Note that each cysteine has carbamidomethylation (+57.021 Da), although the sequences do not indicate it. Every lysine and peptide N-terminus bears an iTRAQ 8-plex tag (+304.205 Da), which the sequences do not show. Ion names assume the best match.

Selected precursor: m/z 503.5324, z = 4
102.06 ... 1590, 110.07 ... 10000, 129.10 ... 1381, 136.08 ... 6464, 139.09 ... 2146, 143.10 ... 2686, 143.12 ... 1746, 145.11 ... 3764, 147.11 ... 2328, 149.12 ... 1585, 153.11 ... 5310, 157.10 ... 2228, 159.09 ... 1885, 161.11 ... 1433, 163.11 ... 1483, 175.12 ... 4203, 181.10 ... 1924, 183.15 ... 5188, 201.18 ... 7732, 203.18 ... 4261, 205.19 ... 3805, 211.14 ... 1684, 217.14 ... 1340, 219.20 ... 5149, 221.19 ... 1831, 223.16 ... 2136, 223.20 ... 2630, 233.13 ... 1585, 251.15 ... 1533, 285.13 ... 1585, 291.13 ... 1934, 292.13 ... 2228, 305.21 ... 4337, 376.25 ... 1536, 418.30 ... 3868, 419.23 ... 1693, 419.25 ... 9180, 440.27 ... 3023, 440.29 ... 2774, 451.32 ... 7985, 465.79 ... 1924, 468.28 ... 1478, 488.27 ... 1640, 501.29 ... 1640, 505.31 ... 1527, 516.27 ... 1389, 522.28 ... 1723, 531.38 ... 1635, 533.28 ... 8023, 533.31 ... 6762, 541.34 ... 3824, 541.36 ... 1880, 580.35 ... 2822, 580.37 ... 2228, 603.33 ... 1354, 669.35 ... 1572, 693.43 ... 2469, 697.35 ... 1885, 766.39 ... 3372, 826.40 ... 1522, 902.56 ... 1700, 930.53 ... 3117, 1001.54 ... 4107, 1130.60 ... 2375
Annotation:
y1	451.32
y2	580.37
b1	419.25
b2	533.31
b2-NH3	516.27
a2	505.31
imm(H)	110.07
imm(Y)	136.08
tag ion	305.21
Candidates, best first: {"NNPIYQFHIEK": "90%"}
Mass error: -7.1 ppm
Share of listed intensity explained: 26%
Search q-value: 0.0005
Neutral mass: 2010.100 Da
Residues whose order the peaks leave open: P3-I9

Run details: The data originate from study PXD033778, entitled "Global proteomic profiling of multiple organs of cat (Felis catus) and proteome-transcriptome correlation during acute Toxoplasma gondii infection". Derived from Felis catus. The sample: time: 7 days post-infection. For digestion, trypsin was used. Instrument of acquisition: TripleTOF 5600.